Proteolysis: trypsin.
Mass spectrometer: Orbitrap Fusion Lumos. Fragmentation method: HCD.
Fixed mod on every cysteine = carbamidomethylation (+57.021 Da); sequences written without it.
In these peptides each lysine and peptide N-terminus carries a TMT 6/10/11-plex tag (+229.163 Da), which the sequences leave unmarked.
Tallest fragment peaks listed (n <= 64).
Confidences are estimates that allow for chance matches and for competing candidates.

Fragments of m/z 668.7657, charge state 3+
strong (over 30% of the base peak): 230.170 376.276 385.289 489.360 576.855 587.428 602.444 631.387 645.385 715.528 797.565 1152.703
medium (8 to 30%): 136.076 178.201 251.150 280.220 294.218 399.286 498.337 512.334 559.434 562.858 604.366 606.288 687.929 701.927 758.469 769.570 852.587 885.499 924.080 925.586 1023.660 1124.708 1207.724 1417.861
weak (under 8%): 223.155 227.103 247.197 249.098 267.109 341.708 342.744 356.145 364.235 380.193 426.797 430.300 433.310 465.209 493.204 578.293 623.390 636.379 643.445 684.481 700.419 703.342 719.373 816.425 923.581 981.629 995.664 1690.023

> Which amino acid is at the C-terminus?
Lysine, written K.

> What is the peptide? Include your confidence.
KPIPEEHLILK (very strong, 99%)

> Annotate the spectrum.
int(HL-CO) 223.155; int(PE) 227.103; whole tag 230.170; int(EH-H2O) 249.098; int(HL) 251.150; int(EH) 267.109; b1^2 294.218; b2^2 342.744; int(PEE) 356.145; int(HLI) 364.235; y1 376.276; int(EHL) 380.193; b3^2 399.286; y5^2 426.797; y2 489.360; int(PEEH) 493.204; b5^2 512.334; a1 559.434; b6^2 576.855; b1 587.428; y3 602.444; y8^2 604.366; int(PEEHL) 606.288; b7-H2O^2 636.379; b7^2 645.385; b2 684.481; b8^2 701.927; int(PIPEEH) 703.342; y4 715.528; int(PEEHLI) 719.373; b9^2 758.469; a3 769.570; b3 797.565; y5 852.587; y6 981.629; a5 995.664; b5 1023.660; a6 1124.708; b6 1152.703; y8 1207.724; y10 1417.861

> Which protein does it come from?
Protein transport protein Sec31A (Sec31a, Q3UPL0), residues 1120 to 1130.

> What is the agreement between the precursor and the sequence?
m/z (calc) = 668.7657; error = +0.1 ppm.

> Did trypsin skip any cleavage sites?
None.

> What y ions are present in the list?
y1, y2, y3, y4, y5, y6, y8 and y10.